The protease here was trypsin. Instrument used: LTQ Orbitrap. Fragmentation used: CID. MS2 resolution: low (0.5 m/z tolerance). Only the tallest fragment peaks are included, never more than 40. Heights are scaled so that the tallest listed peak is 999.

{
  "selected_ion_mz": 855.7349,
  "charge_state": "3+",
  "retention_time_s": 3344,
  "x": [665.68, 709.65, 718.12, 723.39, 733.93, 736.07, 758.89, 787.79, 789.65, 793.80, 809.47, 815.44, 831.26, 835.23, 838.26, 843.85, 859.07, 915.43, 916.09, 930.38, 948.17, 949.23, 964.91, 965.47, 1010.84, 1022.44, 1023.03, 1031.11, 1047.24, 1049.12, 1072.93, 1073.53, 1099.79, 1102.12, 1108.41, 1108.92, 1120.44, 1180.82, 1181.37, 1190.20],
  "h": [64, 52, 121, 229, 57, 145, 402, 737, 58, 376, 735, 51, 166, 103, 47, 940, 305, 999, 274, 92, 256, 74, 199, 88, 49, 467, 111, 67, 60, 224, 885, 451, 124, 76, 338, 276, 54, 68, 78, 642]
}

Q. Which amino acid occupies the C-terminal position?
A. Arginine, symbol R.

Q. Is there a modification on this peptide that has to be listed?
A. No, there is none to report.

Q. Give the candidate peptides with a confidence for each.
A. ADYATDVLVTADWVDDHLDQFR
P(correct): 99%

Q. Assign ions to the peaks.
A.
665.68	y10^2+
718.12	b7-H2O
723.39	y11^2+
736.07	b7
758.89	y12^2+
793.80	y20^3+
809.47	y13^2+
831.26	b8-H2O
859.07	y14^2+
915.43	y15^2+
930.38	y7 or b9-H2O
948.17	b9
949.23	b9 13C
964.91	y16^2+
1022.44	y17^2+
1049.12	b10 or b19-H2O^2+
1072.93	y18^2+
1108.41	y19^2+
1120.44	b11
1180.82	y20-H2O^2+
1190.20	y20^2+

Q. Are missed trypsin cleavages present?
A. None present.

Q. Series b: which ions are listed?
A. b7, b9 and b11.